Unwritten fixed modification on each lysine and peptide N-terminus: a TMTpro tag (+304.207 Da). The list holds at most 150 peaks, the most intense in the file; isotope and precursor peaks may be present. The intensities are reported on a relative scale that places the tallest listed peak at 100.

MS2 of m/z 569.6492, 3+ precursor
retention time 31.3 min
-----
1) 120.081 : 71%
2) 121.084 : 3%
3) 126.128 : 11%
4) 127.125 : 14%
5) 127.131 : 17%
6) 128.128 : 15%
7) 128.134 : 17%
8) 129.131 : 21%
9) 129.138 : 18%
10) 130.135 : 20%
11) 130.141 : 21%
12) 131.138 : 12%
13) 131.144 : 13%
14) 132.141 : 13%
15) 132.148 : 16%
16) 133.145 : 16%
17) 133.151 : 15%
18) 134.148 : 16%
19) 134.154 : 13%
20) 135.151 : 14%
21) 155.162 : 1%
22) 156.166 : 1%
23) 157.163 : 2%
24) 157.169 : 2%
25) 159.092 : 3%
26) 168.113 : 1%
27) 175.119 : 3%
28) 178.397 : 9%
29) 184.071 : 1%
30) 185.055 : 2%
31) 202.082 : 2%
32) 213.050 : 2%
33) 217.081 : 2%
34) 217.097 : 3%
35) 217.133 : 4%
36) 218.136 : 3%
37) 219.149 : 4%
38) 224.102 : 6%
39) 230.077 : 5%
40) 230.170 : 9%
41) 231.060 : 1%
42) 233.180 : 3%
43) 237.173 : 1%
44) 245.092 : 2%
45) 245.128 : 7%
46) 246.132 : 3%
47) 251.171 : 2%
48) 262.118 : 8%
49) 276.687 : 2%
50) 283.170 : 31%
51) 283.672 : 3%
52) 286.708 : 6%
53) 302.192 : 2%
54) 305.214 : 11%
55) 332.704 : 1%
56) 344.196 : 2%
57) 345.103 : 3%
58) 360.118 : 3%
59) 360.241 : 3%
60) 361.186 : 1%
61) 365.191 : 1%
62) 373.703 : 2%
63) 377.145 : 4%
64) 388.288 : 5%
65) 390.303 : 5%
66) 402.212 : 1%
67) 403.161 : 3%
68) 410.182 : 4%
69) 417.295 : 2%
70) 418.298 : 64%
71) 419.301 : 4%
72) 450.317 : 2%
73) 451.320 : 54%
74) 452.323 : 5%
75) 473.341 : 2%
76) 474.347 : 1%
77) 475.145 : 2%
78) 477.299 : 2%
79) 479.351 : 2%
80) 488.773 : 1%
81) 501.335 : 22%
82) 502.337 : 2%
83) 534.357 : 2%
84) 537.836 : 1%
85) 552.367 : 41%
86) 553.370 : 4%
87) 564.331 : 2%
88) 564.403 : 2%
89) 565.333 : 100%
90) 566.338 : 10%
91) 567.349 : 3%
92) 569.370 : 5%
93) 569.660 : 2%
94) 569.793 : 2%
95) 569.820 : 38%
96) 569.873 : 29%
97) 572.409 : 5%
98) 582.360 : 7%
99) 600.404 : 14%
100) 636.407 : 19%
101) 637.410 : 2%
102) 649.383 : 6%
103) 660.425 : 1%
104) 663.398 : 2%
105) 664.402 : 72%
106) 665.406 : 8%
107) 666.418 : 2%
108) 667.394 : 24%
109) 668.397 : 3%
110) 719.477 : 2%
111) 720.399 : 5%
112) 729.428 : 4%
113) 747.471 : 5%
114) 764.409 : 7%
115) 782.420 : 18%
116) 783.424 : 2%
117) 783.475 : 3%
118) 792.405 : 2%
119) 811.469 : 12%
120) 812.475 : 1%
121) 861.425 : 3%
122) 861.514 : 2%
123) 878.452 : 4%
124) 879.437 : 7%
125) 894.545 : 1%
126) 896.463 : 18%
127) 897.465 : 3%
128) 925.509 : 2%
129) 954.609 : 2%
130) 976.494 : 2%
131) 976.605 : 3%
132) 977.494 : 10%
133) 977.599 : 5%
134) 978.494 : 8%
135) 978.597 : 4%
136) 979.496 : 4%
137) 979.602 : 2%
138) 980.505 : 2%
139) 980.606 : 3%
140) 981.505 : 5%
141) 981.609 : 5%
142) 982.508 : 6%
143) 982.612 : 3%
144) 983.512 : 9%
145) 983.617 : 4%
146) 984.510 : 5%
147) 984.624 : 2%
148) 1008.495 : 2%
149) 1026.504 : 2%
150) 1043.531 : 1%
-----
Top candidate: LM(ox)VFNDDTK
ID confidence: 99%
Mods: oxidation on M2; Mass error: +3.0 ppm; Intensity explained: 72%; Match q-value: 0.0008; Organism: Saccharomyces cerevisiae; Precursor neutral mass: 1705.926 Da
Peak labels:
| m/z | ion |
|---|---|
| 120.081 | immonium F |
| 121.084 | immonium F M+1 |
| 126.128 | reporter |
| 127.125 | reporter |
| 127.131 | reporter |
| 128.128 | reporter |
| 128.134 | reporter |
| 129.131 | reporter |
| 129.138 | reporter |
| 130.135 | reporter |
| 130.141 | reporter |
| 131.138 | reporter |
| 131.144 | reporter |
| 132.141 | reporter |
| 132.148 | reporter |
| 133.145 | reporter |
| 133.151 | reporter |
| 134.148 | reporter |
| 134.154 | reporter |
| 135.151 | reporter |
| 202.082 | int(ND-CO) |
| 217.081 | int(DT) |
| 230.077 | int(ND) |
| 231.060 | int(DD) |
| 262.118 | int(FN) |
| 276.687 | y2(2+) |
| 305.214 | tag ion |
| 345.103 | int(NDD) |
| 361.186 | int(VFN) |
| 377.145 | int(FND) |
| 390.303 | a1 |
| 418.298 | b1 |
| 419.301 | b1 M+1 |
| 451.320 | y1 |
| 452.323 | y1 M+1 |
| 501.335 | b2-CH4SO |
| 502.337 | b2-CH4SO M+1 |
| 534.357 | y2-H2O |
| 552.367 | y2 |
| 553.370 | y2 M+1 |
| 565.333 | b2 |
| 566.338 | b2 M+1 |
| 600.404 | b3-CH4SO |
| 636.407 | a3 |
| 637.410 | a3 M+1 |
| 649.383 | y3-H2O |
| 664.402 | b3 |
| 665.406 | b3 M+1 |
| 667.394 | y3 |
| 668.397 | y3 M+1 |
| 747.471 | b4-CH4SO |
| 764.409 | y4-H2O |
| 782.420 | y4 |
| 783.424 | y4 M+1 |
| 783.475 | a4 |
| 811.469 | b4 |
| 812.475 | b4 M+1 |
| 861.514 | b5-CH4SO |
| 878.452 | y5-H2O |
| 879.437 | y5-NH3 |
| 896.463 | y5 |
| 897.465 | y5 M+1 |
| 925.509 | b5 |
| 1026.504 | y6-NH3 |
| 1043.531 | y6 |

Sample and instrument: The analysed material came from Saccharomyces cerevisiae. Experimental condition: strain: W303; material: cells; genotype: wild type; medium: YEPD (yeast extract, peptone, glucose); method: TMT isobaric labelling. The sample was digested using trypsin. Fragmentation method: HCD.